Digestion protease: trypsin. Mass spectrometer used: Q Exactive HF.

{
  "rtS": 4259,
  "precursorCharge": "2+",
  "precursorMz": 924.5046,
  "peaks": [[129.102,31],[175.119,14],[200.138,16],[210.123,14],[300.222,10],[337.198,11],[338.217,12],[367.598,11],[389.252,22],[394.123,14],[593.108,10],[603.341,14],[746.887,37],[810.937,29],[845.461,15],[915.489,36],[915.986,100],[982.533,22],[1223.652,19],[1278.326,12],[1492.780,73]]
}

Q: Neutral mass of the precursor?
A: From (m/z − 1.00728) × 2 we get 1846.995 Da.

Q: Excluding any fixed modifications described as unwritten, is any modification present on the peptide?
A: No, there is none to report.

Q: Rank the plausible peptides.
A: QVKPGDQLHLEVDITR
Est. probability: 0.99

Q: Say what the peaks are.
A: [(175.12, "y(1)"), (200.14, "a(2)"), (210.12, "b(2)-H2O"), (338.22, "b(3)-H2O"), (389.25, "y(3)"), (603.34, "y(5)"), (746.89, "y(13)++"), (810.94, "y(14)++"), (845.46, "y(7)"), (915.49, "precursor-H2O++"), (915.99, "precursor-NH3++"), (982.53, "y(8)"), (1223.65, "y(10)"), (1492.78, "y(13)")]

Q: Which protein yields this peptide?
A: 3-hydroxyacyl-[acyl-carrier-protein] dehydratase FabZ (fabZ, A0ABM5M211), residues 96 to 111.

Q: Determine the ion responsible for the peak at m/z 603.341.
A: The signal at m/z 603.341 is annotated y(5): the last 5 residues (VDITR), charge 1+.

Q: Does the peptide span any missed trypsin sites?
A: The peptide contains none.

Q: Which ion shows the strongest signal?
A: m/z 915.986 represents precursor-NH3++, namely the whole peptide after loss of ammonia.